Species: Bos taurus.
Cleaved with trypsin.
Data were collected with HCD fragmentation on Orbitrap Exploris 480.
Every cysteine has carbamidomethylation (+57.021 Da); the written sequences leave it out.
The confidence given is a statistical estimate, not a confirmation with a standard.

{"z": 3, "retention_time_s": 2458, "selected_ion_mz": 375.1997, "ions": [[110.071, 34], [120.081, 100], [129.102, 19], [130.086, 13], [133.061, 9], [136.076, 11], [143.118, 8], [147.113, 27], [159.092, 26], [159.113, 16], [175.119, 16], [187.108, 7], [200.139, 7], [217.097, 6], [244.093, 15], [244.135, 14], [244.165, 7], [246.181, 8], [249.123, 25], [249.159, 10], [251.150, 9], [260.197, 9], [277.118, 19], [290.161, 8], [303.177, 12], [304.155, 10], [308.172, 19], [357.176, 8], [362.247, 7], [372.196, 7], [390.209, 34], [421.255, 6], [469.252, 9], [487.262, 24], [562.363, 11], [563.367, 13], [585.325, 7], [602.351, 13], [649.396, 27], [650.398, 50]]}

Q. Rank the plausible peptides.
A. GLHLTDPSQR (0.99)

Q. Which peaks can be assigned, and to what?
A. 175.119 y1+ | 303.177 y2+ | 390.209 y3+ | 487.262 y4+ | 244.135 y4++ | 308.172 b3+ | 421.255 b4+ | 372.196 y3-H2O+ | 469.252 y4-H2O+ | 290.161 b3-H2O+ | 143.118 a2+ | 110.071 imm(H)

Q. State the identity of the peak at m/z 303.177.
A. You are looking at y2+ at m/z 303.177, which corresponds to the last 2 residues (QR), charge 1+.

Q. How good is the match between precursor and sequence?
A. Referenced to the computed m/z of 375.2000, the error is -0.8 ppm.

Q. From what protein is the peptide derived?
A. Catenin beta-1 (CTNNB1, Q0VCX4), residues 367 to 376.

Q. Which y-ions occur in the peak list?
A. y1, y2, y3 and y4.